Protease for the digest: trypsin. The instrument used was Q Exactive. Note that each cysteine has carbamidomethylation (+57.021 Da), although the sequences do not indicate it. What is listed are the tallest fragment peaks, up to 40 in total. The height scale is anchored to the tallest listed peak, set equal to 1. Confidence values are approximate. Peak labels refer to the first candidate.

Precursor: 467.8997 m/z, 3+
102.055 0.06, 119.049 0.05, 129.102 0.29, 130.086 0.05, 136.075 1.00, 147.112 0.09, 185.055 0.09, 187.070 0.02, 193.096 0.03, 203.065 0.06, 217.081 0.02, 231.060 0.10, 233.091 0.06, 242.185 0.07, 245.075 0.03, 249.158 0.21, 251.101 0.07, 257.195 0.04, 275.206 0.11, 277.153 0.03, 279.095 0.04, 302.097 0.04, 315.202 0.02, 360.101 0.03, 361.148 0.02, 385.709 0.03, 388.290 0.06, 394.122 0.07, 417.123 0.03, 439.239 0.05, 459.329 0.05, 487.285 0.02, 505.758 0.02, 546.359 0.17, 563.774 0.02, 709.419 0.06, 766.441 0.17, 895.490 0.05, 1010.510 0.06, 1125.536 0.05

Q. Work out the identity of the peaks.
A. 147.112: y1, 275.206: y2, 388.290: y3, 459.329: y4, 546.359: y5, 709.419: y6, 766.441: y7, 895.490: y8, 1010.510: y9, 505.758: y9 2+, 1125.536: y10, 277.153: b2, 129.102: y1-H2O, 130.086: y1-NH3, 257.195: y2-H2O, 439.239: y8-H2O 2+, 249.158: a2, 187.070: int(EG), 203.065: int(DD-CO), 217.081: int(DE-CO), 231.060: int(DD), 233.091: int(YS-H2O), 242.185: int(LK), 245.075: int(DE), 251.101: int(YS), 279.095: int(YD), 302.097: int(DEG), 360.101: int(DDE), 394.122: int(YDD), 417.123: int(DDEG), 102.055: Imm-E, 136.075: Imm-Y

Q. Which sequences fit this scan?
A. LYDDEGYSALKK - 99%

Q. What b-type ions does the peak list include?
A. b2.

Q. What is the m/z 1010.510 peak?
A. m/z 1010.510 is labelled y9, which refers to the last 9 residues (DEGYSALKK), charge 1+.

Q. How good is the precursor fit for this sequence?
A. Using the theoretical m/z of 467.9014, one obtains an error of -3.6 ppm.